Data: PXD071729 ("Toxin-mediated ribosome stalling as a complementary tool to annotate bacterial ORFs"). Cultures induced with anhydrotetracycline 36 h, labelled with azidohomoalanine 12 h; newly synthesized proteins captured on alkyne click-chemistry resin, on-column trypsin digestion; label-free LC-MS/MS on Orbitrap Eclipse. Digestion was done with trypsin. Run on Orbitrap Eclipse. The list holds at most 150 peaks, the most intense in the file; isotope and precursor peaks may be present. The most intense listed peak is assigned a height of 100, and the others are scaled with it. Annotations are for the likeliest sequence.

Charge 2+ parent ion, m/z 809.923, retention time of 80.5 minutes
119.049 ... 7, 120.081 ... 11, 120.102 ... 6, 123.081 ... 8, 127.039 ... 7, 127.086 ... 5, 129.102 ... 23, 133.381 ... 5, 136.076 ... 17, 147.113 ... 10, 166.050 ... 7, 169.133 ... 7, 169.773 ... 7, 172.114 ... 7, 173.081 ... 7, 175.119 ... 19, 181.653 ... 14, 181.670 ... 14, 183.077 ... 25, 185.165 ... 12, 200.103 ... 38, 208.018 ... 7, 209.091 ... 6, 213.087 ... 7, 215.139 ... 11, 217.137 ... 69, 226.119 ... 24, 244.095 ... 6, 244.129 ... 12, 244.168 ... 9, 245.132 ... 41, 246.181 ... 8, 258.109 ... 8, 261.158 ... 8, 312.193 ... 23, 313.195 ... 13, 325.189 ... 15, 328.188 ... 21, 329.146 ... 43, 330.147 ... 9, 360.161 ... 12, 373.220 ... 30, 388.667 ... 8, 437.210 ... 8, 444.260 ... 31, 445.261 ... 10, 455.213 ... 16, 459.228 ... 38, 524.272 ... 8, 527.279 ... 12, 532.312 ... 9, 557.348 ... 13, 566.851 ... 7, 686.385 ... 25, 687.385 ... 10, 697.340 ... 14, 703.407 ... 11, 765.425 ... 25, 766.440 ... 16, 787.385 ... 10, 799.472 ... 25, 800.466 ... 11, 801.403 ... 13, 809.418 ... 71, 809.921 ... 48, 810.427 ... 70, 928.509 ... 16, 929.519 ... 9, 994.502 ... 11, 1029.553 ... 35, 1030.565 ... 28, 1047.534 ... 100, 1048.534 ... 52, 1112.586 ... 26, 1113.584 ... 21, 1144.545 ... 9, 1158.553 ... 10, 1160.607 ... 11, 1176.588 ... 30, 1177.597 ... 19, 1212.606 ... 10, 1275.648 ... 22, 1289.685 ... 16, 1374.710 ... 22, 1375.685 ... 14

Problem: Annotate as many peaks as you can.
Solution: 1047.534 [y10], 810.427 [precursor 2+ M+1], 217.137 [a2], 1048.534 [y10 M+1], 809.921 [precursor 2+], 245.132 [b2], 459.228 [b4], 129.102 [y1-H2O], 1374.710 [y13], 1275.648 [y12], 328.188 [IVD internal], 801.403 [precursor-NH3 2+], 244.129 [y2-NH3], 1160.607 [y11], 147.113 [y1], 532.312 [y5], 261.158 [y2], 524.272 [y10 2+]

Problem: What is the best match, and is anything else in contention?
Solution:
1. MIVDLPDTTTTAVNK [near certain]
Another precursor seems to contribute: AQEIM[Oxidation]TELEIAPTR, 2+, precursor 809.41. Ions: 175.119 [y1], 200.103 [b2], 329.146 [b3], 373.220 [y3], 444.260 [y4], 686.385 [y6], 799.472 [y7], 928.509 [y8], 1029.553 [y9], 1176.588 [y10], 1289.685 [y11]